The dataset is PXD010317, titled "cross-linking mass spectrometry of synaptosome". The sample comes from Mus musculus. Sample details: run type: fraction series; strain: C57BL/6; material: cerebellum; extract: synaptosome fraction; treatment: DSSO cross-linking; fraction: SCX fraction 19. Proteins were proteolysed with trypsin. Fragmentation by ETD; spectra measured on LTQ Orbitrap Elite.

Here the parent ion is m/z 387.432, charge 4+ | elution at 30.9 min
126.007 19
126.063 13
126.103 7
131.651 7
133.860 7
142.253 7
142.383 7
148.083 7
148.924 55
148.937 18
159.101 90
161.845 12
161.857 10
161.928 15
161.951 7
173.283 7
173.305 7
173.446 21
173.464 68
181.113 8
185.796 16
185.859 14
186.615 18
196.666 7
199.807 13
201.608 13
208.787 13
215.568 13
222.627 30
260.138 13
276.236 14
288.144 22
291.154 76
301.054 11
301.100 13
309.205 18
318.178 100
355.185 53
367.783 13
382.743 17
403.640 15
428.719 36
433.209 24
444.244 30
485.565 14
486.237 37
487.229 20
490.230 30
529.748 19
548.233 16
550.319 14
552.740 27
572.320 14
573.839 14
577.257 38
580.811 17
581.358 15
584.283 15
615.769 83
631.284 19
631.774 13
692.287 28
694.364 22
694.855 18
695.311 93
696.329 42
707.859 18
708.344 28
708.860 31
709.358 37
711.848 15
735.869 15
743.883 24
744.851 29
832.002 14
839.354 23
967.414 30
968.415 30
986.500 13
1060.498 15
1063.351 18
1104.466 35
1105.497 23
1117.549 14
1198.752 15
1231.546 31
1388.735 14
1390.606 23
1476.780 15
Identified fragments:
c4 318.18
c13(2+) 695.31
z1 159.10
z10(2+) 615.77
z4(2+) 291.15
z5(2+) 355.19
c7 577.26
z5 709.36
z7(2+) 486.24
z6(2+) 428.72
c11 1104.47
z10+H 1231.55
c10 iso1 968.42
z3 444.24
c10 967.41
c6 490.23
z3(2+) 222.63
c8 692.29
c11(2+) 552.74
c5 433.21
c9 839.35
z2 288.14
z8(2+) 529.75
Potential peptides:
- AAGTDGSDFQHRER | 99%
Molecular formula: C62H95N23O24 | Share of listed intensity explained: 48% | Bonds covered: 10 of 13 | Protein: Protein jagunal homolog 1 (Jagn1, Q5XKN4) | Protein's organism: Mus musculus | Precursor neutral mass: 1545.699 Da